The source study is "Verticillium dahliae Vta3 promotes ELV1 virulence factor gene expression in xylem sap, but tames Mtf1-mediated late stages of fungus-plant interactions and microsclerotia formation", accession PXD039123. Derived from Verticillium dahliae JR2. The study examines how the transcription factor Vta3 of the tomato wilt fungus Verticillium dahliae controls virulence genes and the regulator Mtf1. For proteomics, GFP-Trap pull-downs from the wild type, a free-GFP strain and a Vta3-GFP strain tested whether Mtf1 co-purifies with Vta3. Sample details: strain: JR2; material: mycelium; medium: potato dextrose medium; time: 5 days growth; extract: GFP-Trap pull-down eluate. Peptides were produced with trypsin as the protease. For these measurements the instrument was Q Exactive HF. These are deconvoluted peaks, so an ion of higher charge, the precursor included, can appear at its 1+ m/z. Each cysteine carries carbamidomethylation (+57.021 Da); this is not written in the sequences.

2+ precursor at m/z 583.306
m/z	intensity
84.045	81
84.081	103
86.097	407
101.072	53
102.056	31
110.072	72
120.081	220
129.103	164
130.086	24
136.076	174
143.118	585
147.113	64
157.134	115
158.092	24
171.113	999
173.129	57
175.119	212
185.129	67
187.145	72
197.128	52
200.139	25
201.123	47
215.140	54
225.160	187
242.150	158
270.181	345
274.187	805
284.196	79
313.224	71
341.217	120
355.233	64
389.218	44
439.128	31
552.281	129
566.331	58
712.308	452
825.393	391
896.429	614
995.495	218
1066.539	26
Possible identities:
- VAVAICYDVR (99%)
Modifications: only the fixed ones
Chemical formula: C51H84N14O15S
Calculated monoisotopic mass: 1164.5961 Da
Share of listed intensity explained: 82%
Precursor neutral mass: 1164.597 Da
Annotation: y1 at 175.119 | y2 at 274.187 | y3 at 389.218 | y4 at 552.281 | y5 at 712.308 | y6 at 825.393 | y7 at 896.429 | y8 at 995.495 | y9 at 1066.539 | b2 at 171.113 | b3 at 270.181 | b4 at 341.217 | y1-NH3 at 158.092 | a2 at 143.118 | a4 at 313.224 | int. AI-CO at 157.134 | int. AI at 185.129 | int. AVA at 242.150 | int. VAI at 284.196 | int. AVAI at 355.233 | int. CYD at 439.128 | imm L/I at 86.097 | imm Y at 136.076